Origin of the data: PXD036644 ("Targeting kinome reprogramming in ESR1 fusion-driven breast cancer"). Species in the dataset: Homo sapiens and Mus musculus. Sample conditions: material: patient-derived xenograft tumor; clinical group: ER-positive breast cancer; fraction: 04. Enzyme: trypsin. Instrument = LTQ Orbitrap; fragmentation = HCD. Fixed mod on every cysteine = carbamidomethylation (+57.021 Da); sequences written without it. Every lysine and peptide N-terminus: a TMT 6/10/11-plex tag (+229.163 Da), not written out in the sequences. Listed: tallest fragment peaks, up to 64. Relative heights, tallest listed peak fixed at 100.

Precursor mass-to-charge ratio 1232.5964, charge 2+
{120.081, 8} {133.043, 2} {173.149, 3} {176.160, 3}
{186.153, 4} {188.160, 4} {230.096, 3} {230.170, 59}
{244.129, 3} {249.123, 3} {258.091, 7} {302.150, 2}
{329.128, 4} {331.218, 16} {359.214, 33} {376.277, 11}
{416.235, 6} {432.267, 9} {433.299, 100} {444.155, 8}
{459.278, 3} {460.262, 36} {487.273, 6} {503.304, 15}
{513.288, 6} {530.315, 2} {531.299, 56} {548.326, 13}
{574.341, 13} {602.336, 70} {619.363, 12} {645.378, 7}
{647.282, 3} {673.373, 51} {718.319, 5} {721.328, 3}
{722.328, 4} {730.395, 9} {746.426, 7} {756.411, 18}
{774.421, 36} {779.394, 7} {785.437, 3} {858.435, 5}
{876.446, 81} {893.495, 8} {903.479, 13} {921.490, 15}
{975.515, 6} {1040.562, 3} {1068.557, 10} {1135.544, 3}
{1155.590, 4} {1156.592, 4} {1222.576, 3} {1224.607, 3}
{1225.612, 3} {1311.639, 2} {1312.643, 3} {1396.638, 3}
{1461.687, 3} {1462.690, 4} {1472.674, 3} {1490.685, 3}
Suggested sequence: ETAAATFFSSSCVPCADGK (confidence 99%)
Modifications: only the fixed ones
Molecular formula: C100[13C]8H168N24[15N]2O35S2
Intensity explained: 92%
Backbone bonds with an ion: 18 of 18
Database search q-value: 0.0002
Organism: Mus musculus
Precursor neutral mass: 2463.178 Da
Peak assignments:
y1 376.28
y2 433.30
y3 548.33
y4 619.36
y5 779.39
y6 876.45
y7 975.52
y8 1135.54
y9 1222.58
y11 1396.64
b1 359.21
b2 460.26
b3 531.30
b4 602.34
b5 673.37
b6 774.42
b7 921.49
b8 1068.56
b9 1155.59
y3-H2O 530.32
y6-H2O 858.44
b3-H2O 513.29
b6-H2O 756.41
b7-H2O 903.48
b10-H2O 1224.61
b11-H2O 1311.64
a1 331.22
a2 432.27
a3 503.30
a4 574.34
a5 645.38
a6 746.43
a7 893.50
a8 1040.56
internal-PC-CO 230.10
internal-TAA 244.13
internal-TF 249.12
internal-PC 258.09
internal-PCA 329.13
internal-PCAD 444.16
immonium F 120.08
immonium C(cam) 133.04
intact tag 230.17
b9 isotope 1156.59
b10-H2O isotope 1225.61
b11-H2O isotope 1312.64